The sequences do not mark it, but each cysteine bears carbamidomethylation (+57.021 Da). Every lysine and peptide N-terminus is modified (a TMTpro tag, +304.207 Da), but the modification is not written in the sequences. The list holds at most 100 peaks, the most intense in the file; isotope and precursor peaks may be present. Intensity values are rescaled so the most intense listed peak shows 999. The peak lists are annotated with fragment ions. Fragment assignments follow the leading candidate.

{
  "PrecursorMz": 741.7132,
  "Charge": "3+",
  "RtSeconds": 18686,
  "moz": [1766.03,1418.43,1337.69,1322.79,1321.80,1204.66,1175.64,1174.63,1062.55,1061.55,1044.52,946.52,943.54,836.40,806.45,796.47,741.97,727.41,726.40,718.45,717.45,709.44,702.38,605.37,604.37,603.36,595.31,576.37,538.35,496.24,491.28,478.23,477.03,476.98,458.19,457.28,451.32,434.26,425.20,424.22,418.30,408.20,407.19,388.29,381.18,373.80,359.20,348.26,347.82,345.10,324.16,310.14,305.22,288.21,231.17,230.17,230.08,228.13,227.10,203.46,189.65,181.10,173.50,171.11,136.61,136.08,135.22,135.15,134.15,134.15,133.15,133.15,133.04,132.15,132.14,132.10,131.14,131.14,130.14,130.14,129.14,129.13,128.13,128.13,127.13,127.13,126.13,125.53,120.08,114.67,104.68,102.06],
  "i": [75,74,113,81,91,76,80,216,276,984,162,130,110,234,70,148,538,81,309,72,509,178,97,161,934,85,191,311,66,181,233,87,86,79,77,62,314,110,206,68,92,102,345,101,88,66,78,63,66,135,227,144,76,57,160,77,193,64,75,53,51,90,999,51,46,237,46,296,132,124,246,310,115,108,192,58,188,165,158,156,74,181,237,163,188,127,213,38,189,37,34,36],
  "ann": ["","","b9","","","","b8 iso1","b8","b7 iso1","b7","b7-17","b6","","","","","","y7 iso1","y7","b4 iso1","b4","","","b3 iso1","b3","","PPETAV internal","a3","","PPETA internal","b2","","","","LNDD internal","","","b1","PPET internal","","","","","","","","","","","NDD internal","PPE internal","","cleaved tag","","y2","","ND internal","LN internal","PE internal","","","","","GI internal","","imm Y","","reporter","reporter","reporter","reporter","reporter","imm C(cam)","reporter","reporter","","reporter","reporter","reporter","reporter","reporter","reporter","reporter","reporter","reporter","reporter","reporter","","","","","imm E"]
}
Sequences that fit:
#1 EGILNDDIYCPPETAVL (99%)
Modifications: only the fixed ones; Molecular formula: C92[13C]7H156N20[15N]2O33S; Monoisotopic mass: 2222.1101 Da; Share of listed intensity explained: 64%; Protein's organism: Mus musculus; Precursor neutral mass: 2222.118 Da; Stretches of unproven order: N5-D6, P11-A15, V16-L17

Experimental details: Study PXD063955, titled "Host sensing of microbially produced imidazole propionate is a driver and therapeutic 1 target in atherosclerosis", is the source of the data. Taxon: Mus musculus. enzyme=trypsin. Run on Orbitrap Fusion, fragmented with HCD.